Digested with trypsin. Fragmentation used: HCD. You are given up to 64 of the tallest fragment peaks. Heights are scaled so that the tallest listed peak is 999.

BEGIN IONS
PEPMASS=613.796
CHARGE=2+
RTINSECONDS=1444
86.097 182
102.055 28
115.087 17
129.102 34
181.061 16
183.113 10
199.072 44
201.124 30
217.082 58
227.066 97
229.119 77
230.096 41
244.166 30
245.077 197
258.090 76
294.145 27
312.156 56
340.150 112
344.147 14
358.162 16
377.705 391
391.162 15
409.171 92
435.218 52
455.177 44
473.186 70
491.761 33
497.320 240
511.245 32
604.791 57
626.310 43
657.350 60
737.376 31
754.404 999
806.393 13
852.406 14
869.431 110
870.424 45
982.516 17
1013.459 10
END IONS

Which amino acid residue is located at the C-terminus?
K (lysine).

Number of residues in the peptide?
Number of residues: 10.

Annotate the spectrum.
244.166 [y(2)]; 497.320 [y(4)]; 657.350 [y(5)]; 754.404 [y(6)]; 377.705 [y(6)(2+)]; 869.431 [y(7)]; 435.218 [y(7)(2+)]; 982.516 [y(8)]; 491.761 [y(8)(2+)]; 245.077 [b(2)]; 358.162 [b(3)]; 473.186 [b(4)]; 129.102 [y(1)-H2O]; 737.376 [y(6)-NH3]; 852.406 [y(7)-NH3]; 227.066 [b(2)-H2O]; 340.150 [b(3)-H2O]; 455.177 [b(4)-H2O]; 102.055 [a(1)]; 217.082 [a(2)]; 604.791 [prec-H2O(2+)]; 201.124 [int. DL-CO]; 229.119 [int. DL]; 230.096 [int. PC(cam)-CO]; 258.090 [int. PC(cam)]; 344.147 [int. DLD]; 511.245 [int. PC(cam)PR]; 86.097 [imm. L/I]

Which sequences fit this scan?
EDLDPC(cam)PRPK
Confidence in the match: 0.99

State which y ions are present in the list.
y2, y4, y5, y6, y7 and y8.

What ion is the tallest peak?
The peak at m/z 754.404 is the ion y(6), which here means the last 6 residues (PCPRPK), charge 1+.

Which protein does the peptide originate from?
DNA endonuclease RBBP8 (RBBP8, Q99708), residues 870 to 879.